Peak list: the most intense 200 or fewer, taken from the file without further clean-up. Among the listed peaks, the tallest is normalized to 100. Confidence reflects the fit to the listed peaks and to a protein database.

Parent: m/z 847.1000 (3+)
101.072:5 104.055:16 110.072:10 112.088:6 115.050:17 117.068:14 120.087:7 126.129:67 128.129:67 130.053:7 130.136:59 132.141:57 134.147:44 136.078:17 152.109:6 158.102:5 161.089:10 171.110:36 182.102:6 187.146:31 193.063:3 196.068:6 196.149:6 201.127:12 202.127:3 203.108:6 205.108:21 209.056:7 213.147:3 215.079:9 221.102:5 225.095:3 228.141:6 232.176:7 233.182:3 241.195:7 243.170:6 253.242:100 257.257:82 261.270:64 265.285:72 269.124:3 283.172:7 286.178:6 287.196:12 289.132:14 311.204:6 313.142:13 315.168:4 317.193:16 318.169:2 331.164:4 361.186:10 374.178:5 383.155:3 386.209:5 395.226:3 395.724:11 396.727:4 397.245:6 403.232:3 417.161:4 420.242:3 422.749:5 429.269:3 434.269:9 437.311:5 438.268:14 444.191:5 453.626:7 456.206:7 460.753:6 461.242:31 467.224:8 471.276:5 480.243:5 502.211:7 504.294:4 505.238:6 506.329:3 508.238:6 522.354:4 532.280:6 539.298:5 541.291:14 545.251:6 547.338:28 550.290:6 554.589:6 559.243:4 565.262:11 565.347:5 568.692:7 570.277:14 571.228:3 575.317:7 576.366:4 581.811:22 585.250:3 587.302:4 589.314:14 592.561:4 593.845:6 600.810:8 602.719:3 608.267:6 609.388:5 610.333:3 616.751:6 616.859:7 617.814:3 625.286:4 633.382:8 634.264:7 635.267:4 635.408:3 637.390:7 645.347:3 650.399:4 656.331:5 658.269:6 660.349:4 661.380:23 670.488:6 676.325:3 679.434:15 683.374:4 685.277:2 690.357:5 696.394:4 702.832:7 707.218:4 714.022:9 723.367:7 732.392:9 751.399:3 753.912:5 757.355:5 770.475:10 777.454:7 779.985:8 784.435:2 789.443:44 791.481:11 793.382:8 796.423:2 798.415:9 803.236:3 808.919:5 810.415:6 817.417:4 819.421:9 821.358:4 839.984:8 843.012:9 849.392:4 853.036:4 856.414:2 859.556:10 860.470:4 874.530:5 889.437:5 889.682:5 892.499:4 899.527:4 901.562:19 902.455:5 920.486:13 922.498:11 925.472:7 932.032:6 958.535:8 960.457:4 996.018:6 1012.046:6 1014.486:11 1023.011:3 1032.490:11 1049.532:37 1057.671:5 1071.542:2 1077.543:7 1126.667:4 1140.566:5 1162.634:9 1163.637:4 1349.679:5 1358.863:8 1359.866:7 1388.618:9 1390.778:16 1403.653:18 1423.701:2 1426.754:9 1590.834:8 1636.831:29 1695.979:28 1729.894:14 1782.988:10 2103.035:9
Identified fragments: {"461.242": "y4", "532.280": "y5 +A", "690.357": "y7 +SA", "547.338": "b2 +[TMTpro]-EI", "661.380": "b3 +N", "789.443": "b4 +Q", "920.486": "b5 +M", "1049.532": "b6 +E", "902.455": "b5-H2O", "1032.490": "b6-NH3", "1403.653": "b10-H2O", "633.382": "a3", "101.072": "Imm-Q", "104.055": "Imm-M", "126.129": "tag reporter", "128.129": "tag reporter", "130.136": "tag reporter", "132.141": "tag reporter", "134.147": "tag reporter"}
Putative peptide: [TMTpro]-EINQMEISGDITLTSAAPTMI, fairly confident, 90%
Modified residues: a TMTpro tag on the N-terminus; Precursor mass error: -3.9 ppm; Matched intensity: 26%; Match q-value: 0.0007

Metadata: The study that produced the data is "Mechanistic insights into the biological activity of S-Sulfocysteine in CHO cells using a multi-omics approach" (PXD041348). Species of origin: Cricetulus griseus. Recorded for this sample: run type: fraction series; strain: CHO-K1 GS; material: cells; extract: tryptic peptides, high pH reversed-phase fraction; fraction: fraction 2. Proteolytic enzyme: trypsin. Which instrument? timsTOF Pro.